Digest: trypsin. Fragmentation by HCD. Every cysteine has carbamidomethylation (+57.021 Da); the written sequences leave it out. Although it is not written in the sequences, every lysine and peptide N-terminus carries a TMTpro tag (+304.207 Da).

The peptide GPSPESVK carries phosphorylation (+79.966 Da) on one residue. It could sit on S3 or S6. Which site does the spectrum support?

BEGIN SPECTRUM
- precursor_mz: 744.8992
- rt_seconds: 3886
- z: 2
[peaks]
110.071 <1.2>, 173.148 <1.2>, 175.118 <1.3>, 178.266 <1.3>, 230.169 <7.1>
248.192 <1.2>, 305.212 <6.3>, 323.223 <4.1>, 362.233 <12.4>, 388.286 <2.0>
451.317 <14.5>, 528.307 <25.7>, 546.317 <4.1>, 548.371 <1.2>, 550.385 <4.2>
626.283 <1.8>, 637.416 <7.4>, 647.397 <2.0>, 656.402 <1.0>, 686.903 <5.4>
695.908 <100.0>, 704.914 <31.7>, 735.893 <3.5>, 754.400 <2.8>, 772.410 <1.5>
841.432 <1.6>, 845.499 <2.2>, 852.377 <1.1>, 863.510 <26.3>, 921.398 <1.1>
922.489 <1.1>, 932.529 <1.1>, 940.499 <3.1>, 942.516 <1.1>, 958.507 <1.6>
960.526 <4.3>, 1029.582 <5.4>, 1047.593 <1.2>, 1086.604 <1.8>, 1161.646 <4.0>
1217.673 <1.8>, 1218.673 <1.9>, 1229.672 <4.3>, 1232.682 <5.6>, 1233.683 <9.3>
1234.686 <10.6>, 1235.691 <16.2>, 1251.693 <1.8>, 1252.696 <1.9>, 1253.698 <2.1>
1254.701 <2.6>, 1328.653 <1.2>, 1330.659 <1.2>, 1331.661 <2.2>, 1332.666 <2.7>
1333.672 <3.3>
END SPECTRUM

So it is S3: GPS[Phospho]PESVK. The evidence from b3 at 626.283, y3 at 637.416 and y5 at 863.510 fits S3 and not S6.

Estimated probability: 0.99
Ions assigned: y1 = 451.32, y2 = 550.39, y3 = 637.42, y5 = 863.51, b1 = 362.23, b3 = 626.28, b5 = 852.38, y5-H2O = 845.50, y6-H3PO4 = 932.53, y7-H3PO4 = 1029.58, b3-H3PO4 = 528.31, b5-H3PO4 = 754.40, b6-H3PO4 = 841.43, b6-H2O = 921.40, b7-H3PO4 = 940.50, precursor-H3PO4++ = 695.91, precursor-H2O++ = 735.89, cleaved tag = 305.21